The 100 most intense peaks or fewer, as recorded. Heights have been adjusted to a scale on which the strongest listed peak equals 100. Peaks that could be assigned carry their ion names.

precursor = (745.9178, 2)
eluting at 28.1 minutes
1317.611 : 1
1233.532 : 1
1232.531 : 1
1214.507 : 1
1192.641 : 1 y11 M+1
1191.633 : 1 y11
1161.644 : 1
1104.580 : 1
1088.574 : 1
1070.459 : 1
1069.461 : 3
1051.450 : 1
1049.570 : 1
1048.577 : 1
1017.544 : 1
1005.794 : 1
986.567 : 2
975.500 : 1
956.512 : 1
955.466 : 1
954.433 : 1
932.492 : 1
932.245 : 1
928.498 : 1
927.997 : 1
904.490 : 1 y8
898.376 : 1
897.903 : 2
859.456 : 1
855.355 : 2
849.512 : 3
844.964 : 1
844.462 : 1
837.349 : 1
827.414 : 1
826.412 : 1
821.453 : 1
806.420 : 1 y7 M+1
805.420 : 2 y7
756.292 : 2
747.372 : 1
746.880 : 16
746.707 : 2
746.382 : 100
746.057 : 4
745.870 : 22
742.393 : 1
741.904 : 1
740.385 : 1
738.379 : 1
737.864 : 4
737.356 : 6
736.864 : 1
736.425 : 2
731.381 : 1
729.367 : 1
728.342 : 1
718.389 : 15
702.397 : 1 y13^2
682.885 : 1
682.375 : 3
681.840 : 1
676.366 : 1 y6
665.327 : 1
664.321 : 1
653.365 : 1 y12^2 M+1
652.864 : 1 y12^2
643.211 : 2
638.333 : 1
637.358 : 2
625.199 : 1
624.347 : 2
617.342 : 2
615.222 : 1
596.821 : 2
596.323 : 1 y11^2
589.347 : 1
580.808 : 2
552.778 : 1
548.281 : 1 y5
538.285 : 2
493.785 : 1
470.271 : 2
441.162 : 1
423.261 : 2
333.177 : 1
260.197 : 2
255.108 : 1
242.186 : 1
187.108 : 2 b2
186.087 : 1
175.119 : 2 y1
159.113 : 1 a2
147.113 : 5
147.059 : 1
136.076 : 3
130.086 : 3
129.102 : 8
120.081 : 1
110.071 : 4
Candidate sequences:
#1 SVLSSLVEKTGTNR: very likely
Mods: none
Molecular formula: C62H111N19O23
Precursor mass error: +7.4 ppm
Matched intensity: 6%
Cleavages seen: 8 of 13
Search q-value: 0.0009
Protein: TraB/GumN family protein (Amuc_1419, B2UKW9)
Residues: 214-227
Order not fixed by the main ion series: S4-L6, T10-N13

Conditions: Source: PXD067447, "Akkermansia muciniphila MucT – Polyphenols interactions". Organism: Akkermansia muciniphila ATCC BAA-835. Experimental condition: strain: MucT (ATCC BAA-835); material: cells; medium: basal medium; treatment: vehicle control; time: 12 h. The protease here was trypsin. Recorded with HCD fragmentation (instrument: Orbitrap Exploris 480).